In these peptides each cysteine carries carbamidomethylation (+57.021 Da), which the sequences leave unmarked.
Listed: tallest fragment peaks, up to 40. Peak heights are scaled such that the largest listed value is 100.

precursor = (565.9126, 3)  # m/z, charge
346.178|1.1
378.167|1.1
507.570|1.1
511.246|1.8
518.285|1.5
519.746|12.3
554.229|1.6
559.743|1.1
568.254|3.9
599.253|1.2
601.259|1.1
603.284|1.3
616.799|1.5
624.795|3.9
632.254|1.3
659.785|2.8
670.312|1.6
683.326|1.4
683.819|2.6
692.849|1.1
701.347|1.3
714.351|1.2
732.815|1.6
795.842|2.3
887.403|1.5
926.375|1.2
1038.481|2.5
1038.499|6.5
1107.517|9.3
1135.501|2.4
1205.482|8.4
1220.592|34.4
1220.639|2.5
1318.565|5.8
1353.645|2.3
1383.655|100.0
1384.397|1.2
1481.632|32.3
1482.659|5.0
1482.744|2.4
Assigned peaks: 378.17 b3, 519.75 y9(2+), 659.79 y11(2+), 670.31 y6, 1038.48 y9, 1107.52 y10-H3PO4, 1205.48 y10, 1220.59 y11-H3PO4, 1318.57 y11, 1383.66 y12-H3PO4, 1481.63 y12
Call: DVYLS(ph)PRDDGYSTK - 90%
Modified residues: phosphorylation on S5
Elemental formula: C70H107N18O29P
Monoisotopic mass: 1694.7189 Da
Precursor mass error: -1.7 ppm
Intensity explained: 78%
Bond coverage: 5 of 13
Precursor neutral mass: 1694.716 Da
Residues the ladder does not order: D1-V2, P6-D8, D9-K14

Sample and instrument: organism=Homo sapiens. Recorded for this sample: strain: HEK293T; material: cell lysate; extract: TiO2 phosphopeptide enrichment; genotype: GFP only (control). Digestion: trypsin.